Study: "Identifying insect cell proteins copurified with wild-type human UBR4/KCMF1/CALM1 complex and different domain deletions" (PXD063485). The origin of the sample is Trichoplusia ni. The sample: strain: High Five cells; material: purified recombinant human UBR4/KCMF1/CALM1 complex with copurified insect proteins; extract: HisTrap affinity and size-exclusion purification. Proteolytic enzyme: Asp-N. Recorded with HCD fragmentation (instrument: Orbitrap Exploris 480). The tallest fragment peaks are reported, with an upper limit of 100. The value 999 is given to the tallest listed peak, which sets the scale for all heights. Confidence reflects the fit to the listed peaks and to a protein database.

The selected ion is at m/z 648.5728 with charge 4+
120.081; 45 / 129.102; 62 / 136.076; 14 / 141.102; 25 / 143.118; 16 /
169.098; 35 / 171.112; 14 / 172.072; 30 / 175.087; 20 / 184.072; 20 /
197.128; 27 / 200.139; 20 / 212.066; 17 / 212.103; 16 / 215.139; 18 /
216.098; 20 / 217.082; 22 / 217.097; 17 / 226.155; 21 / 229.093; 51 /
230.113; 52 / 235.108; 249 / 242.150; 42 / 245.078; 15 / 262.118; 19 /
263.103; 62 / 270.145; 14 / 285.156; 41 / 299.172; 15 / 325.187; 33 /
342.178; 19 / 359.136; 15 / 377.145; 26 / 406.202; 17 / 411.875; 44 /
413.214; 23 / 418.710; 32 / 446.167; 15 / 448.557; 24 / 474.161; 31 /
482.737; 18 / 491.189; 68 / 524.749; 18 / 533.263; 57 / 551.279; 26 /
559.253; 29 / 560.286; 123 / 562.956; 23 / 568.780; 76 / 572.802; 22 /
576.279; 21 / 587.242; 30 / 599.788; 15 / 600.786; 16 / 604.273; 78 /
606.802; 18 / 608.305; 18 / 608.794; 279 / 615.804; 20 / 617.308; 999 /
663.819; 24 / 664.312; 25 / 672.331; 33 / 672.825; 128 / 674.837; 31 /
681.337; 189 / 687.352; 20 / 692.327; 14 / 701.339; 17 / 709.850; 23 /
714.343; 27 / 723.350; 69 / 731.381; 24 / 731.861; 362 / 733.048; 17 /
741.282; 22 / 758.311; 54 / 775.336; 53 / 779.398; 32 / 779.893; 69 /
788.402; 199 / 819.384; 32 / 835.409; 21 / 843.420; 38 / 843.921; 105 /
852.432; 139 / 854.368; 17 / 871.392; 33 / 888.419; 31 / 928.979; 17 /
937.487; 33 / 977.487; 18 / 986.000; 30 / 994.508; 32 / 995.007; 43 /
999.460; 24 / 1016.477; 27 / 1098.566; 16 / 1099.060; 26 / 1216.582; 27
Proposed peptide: DFNNINGLQLTQPATQGGYGGRRN
Confidence: very strong
PTMs: none; Chemical formula: C109H171N37O37; Theoretical neutral mass: 2590.2637 Da; Mass error: -0.6 ppm; Cleavages seen: 16 of 23; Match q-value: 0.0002; Protein match: Small ribosomal subunit protein eS17 (LOC113506555, A0A7E5WY31); Taxon: Trichoplusia ni; Precursor neutral mass: 2590.262 Da
Peak annotations: 120.081 -> imm. F, 136.076 -> imm. Y, 141.102 -> int. PA-28, 143.118 -> int. GL-28, 169.098 -> int. PA, 171.112 -> int. GL, 172.072 -> int. NG, 197.128 -> int. LT-18, 212.103 -> int. TQ-18, 215.139 -> int. LT, 229.093 -> int. NN, 230.113 -> int. TQ, 235.108 -> a2, 242.150 -> int. LQ, 262.118 -> int. FN, 263.103 -> b2, 270.145 -> int. PAT, 285.156 -> int. ING, 299.172 -> int. GLQ, 342.178 -> int. NNI, 359.136 -> b3-18, 377.145 -> b3, 411.875 -> y12^3+, 413.214 -> int. NGLQ, 418.710 -> y8^2+, 474.161 -> b4-17, 482.737 -> y9^2+, 491.189 -> b4, 524.749 -> y10-17^2+, 533.263 -> y10^2+, 568.780 -> y11^2+, 576.279 -> a5, 587.242 -> b5-17, 604.273 -> b5, 608.305 -> y12-18^2+, 608.794 -> y12-17^2+, 617.308 -> y12^2+, 672.331 -> y13-18^2+, 672.825 -> y13-17^2+, 681.337 -> y13^2+, 723.350 -> y14-17^2+, 731.861 -> y14^2+, 758.311 -> b7-17, 775.336 -> b7, 779.398 -> y7, 779.893 -> y15-17^2+, 788.402 -> y15^2+, 819.384 -> y8-17, 843.420 -> y16-18^2+, 843.921 -> y16-17^2+, 852.432 -> y16^2+, 871.392 -> b8-17, 888.419 -> b8, 928.979 -> y18-17^2+, 937.487 -> y18^2+, 986.000 -> y19-17^2+, 994.508 -> y19^2+, 995.007 -> y19^2+ isotope, 999.460 -> b9-17, 1016.477 -> b9, 1099.060 -> y21-18^2+, 1216.582 -> y12-17